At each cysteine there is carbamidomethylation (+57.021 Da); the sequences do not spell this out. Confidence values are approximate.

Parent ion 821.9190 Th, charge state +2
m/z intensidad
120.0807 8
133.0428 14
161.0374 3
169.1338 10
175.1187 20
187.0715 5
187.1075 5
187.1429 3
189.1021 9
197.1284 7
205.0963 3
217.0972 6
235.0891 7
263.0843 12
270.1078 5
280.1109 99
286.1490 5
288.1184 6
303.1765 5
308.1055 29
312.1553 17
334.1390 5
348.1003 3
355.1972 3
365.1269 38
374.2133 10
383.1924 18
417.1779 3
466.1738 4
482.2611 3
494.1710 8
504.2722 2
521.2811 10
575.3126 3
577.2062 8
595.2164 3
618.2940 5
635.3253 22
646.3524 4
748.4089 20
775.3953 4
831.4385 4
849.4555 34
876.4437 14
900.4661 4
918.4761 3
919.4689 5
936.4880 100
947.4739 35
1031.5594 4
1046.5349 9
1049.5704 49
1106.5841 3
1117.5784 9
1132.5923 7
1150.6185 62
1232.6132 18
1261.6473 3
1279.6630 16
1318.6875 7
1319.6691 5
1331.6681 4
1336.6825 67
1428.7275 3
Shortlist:
#1 DVPVDAVATEAATIDR: 99%
Chemical formula: C69H115N19O27 | Calculated mass: 1641.8210 Da | Precursor error: +1.5 ppm | Cleavages seen: 12 of 15 | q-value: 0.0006
Fragment ions: 175.1187 is y1 | 504.2722 is y4 | 575.3126 is y5 | 646.3524 is y6 | 775.3953 is y7 | 876.4437 is y8 | 947.4739 is y9 | 1046.5349 is y10 | 1117.5784 is y11 | 1232.6132 is y12 | 1331.6681 is y13 | 1428.7275 is y14 | 312.1553 is b3 | 187.1075 is a2
Apparently also in the isolation window: CFGETLSTLNFAQR (2+, m/z 822.40): 303.1765 is y2 | 308.1055 is b2 | 365.1269 is b3 | 374.2133 is y3 | 494.1710 is b4 | 521.2811 is y4 | 595.2164 is b5 | 635.3253 is y5 | 748.4089 is y6 | 849.4555 is y7 | 936.4880 is y8 | 1049.5704 is y9 | 1150.6185 is y10 | 1279.6630 is y11 | 1336.6825 is y12

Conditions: Proteolysis was carried out with trypsin. Instrument of acquisition: Orbitrap Fusion Lumos.